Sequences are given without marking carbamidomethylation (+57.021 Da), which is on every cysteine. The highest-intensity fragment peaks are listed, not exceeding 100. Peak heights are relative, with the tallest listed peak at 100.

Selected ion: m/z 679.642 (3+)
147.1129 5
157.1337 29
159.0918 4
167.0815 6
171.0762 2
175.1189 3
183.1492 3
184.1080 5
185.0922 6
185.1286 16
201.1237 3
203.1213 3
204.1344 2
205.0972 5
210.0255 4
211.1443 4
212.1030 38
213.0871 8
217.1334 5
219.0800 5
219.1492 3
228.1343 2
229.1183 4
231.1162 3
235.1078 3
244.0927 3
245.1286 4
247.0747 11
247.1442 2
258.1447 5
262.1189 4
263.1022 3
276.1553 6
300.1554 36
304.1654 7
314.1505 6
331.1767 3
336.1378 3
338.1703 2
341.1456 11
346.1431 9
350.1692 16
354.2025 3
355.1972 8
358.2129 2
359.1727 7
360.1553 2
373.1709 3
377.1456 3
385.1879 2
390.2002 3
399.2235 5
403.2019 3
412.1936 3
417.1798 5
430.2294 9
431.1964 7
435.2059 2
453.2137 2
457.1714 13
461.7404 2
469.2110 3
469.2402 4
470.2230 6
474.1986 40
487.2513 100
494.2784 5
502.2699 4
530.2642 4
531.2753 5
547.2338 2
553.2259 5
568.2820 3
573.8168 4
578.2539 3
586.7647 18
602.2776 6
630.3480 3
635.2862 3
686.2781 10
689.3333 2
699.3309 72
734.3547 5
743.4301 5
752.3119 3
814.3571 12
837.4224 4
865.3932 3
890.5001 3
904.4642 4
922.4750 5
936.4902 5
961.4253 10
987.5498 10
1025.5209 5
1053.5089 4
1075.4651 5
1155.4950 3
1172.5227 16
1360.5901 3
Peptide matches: {"ALDMVFGMPNFDPDPNEK": "99%"}
Share of listed intensity explained: 77%
Bonds covered: 16 of 17
Assignments: y1 = 147.1129, y2 = 276.1553, y3 = 390.2002, y4 = 487.2513, y5 = 602.2776, y6 = 699.3309, y6(2+) = 350.1692, y7 = 814.3571, y8 = 961.4253, y9 = 1075.4651, y10 = 1172.5227, y10(2+) = 586.7647, y12 = 1360.5901, b2 = 185.1286, b3 = 300.1554, b4 = 431.1964, b5 = 530.2642, b7 = 734.3547, b8 = 865.3932, y2-18 = 258.1447, y3-17 = 373.1709, y4-18 = 469.2402, y4-17 = 470.2230, y10-17 = 1155.4950, y10-17(2+) = 578.2539, a2 = 157.1337, a4 = 403.2019, a5 = 502.2699, int PN-28 = 184.1080, int DP-28 = 185.0922, int LD-28 = 201.1237, int MV-28 = 203.1213, int FG = 205.0972, int PN = 212.1030, int DP = 213.0871, int DM-28 = 219.0800, int VF-28 = 219.1492, int LD = 229.1183, int MV = 231.1162, int FD-28 = 235.1078, int NE = 244.0927, int DM = 247.0747, int VF = 247.1442, int NF = 262.1189, int FD = 263.1022, int VFG = 304.1654, int FGM = 336.1378, int PNE = 341.1456, int DMV = 346.1431, int PNF = 359.1727, int FDP = 360.1553, int NFD = 377.1456, int MVFG = 435.2059, int PNFD = 474.1986, int PDPNE = 553.2259, int PNFDPD = 686.2781

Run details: The sample derives from Porites lobata. Reciprocal transplant experiment with lobe coral colonies from a polluted nearshore site and a less polluted offshore site, testing whether the populations are locally adapted. Fragments of three colonies per population were back- or cross-transplanted for 30 days (4 origin-by-site treatments) and the coral host proteome was compared. Proteins were digested with trypsin. Setup: Q Exactive, HCD.